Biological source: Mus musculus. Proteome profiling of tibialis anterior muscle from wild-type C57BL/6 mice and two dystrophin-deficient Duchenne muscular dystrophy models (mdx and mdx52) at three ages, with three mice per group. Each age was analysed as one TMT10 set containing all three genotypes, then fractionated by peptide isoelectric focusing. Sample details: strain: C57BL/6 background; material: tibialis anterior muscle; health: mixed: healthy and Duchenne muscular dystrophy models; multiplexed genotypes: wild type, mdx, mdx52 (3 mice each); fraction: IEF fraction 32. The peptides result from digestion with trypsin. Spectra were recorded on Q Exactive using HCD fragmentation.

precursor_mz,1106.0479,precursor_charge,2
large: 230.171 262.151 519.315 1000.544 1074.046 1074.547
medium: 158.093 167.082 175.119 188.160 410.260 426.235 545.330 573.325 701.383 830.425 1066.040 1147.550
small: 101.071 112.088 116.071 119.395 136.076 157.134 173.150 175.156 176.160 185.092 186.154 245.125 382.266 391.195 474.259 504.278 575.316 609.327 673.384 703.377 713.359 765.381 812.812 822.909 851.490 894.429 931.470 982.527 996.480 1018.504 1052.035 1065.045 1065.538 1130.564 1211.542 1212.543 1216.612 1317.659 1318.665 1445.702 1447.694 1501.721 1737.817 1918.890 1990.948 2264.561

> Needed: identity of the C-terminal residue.
The residue is arginine (R).

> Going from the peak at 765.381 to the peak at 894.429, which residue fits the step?
The residue matching the gap of 129.048 is glutamate (E), residue mass 129.043.

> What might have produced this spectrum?
[TMT6plex]-PM[Oxidation]YQETSEPSLQALESR
Probability correct: 0.99
Other possibilities: n/a

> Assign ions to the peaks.
230.17 (tag ion) | 1074.55 (precursor-CH4SO²⁺ 13C) | 262.15 (y2) | 1074.05 (precursor-CH4SO²⁺) | 1000.54 (y9) | 175.12 (y1) | 410.26 (b2-CH4SO) | 830.43 (b5-CH4SO) | 1147.55 (b8-CH4SO) | 701.38 (b4-CH4SO) | 573.33 (b3-CH4SO) | 426.24 (internal-PSLQ) | 158.09 (y1-NH3) | 575.32 (y5) | 931.47 (b6-CH4SO) | 1318.67 (y12 13C) | 1317.66 (y12) | 1216.61 (y11) | 609.33 (a3) | 245.13 (y2-NH3) | 1737.82 (y15) | 112.09 (Imm-R-NH3) | 894.43 (b5) | 1212.54 (b8 13C) | 391.20 (y3) | 1018.50 (b7-CH4SO) | 765.38 (b4) | 982.53 (y9-H2O) | 474.26 (b2) | 1211.54 (b8) | 703.38 (y6) | 504.28 (y4) | 136.08 (Imm-Y) | 101.07 (Imm-Q)

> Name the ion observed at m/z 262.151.
The peak at m/z 262.151 belongs to y2, i.e. the last 2 residues (SR), charge 1+.